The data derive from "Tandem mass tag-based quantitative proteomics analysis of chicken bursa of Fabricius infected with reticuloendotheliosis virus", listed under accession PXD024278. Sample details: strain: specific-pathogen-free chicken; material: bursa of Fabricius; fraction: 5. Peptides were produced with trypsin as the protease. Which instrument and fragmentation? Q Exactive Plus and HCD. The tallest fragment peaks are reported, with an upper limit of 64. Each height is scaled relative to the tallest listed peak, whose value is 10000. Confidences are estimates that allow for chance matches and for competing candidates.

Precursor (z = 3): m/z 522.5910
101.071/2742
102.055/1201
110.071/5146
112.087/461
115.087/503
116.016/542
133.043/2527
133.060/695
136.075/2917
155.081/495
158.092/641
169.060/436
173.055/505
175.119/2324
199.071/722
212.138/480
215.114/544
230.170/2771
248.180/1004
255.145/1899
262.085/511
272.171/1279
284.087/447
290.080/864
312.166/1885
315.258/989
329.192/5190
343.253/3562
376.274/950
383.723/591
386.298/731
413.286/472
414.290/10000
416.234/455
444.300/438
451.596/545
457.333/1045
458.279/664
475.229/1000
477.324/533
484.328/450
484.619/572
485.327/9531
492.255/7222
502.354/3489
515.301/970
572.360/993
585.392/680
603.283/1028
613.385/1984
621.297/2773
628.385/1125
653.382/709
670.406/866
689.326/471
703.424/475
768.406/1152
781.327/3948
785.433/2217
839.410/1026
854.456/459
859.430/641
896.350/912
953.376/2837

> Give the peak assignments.
101.071 -> immonium Q, 102.055 -> immonium E, 112.087 -> immonium R-NH3, 133.043 -> immonium C(cam), 136.075 -> immonium Y, 155.081 -> internal GP, 158.092 -> y1-NH3, 173.055 -> internal GD, 175.119 -> y1, 230.170 -> intact tag, 255.145 -> y2-NH3, 262.085 -> internal C(cam)E-CO, 272.171 -> y2, 290.080 -> internal C(cam)E, 312.166 -> y3-NH3, 315.258 -> a1, 329.192 -> y3, 343.253 -> b1, 386.298 -> a2, 414.290 -> b2, 457.333 -> a3, 475.229 -> y4-NH3, 485.327 -> b3, 492.255 -> y4, 585.392 -> a4, 603.283 -> y5-H2O, 613.385 -> b4, 621.297 -> y5, 653.382 -> b5-NH3, 670.406 -> b5, 768.406 -> b6-NH3, 781.327 -> y6, 785.433 -> b6, 896.350 -> y7, 953.376 -> y8

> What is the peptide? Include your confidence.
  (tmt)-LAAQGDC(cam)EYGPR (99%)

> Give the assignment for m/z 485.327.
Identity of m/z 485.327: b3 - the first 3 residues (LAA), charge 1+.